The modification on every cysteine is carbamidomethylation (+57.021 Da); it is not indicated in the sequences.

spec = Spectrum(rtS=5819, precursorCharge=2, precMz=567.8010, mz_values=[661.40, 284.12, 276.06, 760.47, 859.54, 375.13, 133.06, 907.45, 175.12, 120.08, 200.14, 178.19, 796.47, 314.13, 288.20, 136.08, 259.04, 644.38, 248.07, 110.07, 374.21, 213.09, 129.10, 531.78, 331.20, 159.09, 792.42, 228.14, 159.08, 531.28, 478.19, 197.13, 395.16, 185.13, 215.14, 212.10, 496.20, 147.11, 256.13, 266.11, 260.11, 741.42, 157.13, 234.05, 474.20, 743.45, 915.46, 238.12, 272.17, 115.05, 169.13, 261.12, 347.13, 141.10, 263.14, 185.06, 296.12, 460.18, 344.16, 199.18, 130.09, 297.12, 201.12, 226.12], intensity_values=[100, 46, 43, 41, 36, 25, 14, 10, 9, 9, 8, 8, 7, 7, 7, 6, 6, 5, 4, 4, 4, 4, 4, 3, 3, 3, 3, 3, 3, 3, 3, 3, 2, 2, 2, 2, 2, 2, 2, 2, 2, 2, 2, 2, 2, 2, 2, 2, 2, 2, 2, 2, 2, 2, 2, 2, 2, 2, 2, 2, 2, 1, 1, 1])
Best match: DCVVPYLLR
Match confidence: 99%
Calculated mass: 1133.5903 Da; Explained intensity: 59%; Cleavages seen: 5 of 8; Protein match: Phosphatidylinositol 4-kinase alpha (PI4KA, P42356); Taxon: Homo sapiens
What each peak is:
136.08 → Imm-Y
169.13 → VP-CO internal
175.12 → y1
197.13 → VP internal
248.07 → a2
260.11 → CV internal
261.12 → PY internal
276.06 → b2
288.20 → y2
331.20 → y5^2+
374.21 → PYL internal
375.13 → b3
474.20 → b4
644.38 → y5-NH3
661.40 → y5
760.47 → y6
859.54 → y7

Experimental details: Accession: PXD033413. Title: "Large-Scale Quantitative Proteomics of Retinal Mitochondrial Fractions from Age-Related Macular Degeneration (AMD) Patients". Taxon: Homo sapiens. Sample conditions: material: retinal pigment epithelium, organelle-enriched fraction; clinical group: no AMD (Minnesota Grading System stage 1). The proteins underwent trypsin digestion. The measurements were made on Orbitrap Fusion Lumos.